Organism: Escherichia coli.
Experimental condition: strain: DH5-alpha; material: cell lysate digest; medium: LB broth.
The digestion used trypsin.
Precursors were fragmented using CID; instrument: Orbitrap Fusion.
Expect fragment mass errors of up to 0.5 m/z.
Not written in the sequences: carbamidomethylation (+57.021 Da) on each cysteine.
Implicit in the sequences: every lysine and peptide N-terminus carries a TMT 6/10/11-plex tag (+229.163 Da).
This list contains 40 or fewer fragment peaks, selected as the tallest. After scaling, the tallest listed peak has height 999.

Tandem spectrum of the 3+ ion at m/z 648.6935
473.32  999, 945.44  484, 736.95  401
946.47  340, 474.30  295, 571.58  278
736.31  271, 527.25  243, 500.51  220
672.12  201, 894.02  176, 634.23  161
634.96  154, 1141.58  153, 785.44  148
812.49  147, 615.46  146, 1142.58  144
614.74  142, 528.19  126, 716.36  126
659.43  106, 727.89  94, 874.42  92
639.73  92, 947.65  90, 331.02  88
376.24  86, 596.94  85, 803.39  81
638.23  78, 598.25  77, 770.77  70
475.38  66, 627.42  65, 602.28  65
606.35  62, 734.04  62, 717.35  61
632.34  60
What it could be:
  GIDMLDAPVSGGEPK (near certain)
Modifications: only the fixed ones | Formula: C79[13C]8H144N18[15N]2O27S | Theoretical neutral mass: 1943.0440 Da | Backbone bonds with an ion: 8 of 14 | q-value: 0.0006 | Stretches of unproven order: G1-D6, P8-V9
Ion assignments: y2 (473.32); b7 (945.44); b7 13C (946.47); y2 13C (474.30); b9^2+ (571.58); b13^2+ (736.31); y9-NH3^2+ or y9-H2O^2+ (527.25); y8^2+ (500.51); b12^2+ (672.12); b11-H2O^2+ (634.23); b9 (1141.58); b10^2+ (614.74); y5 (716.36); y4 (659.43); b6 (874.42); y1 (376.24); y6 (803.39); y3 (602.28); y5 13C (717.35)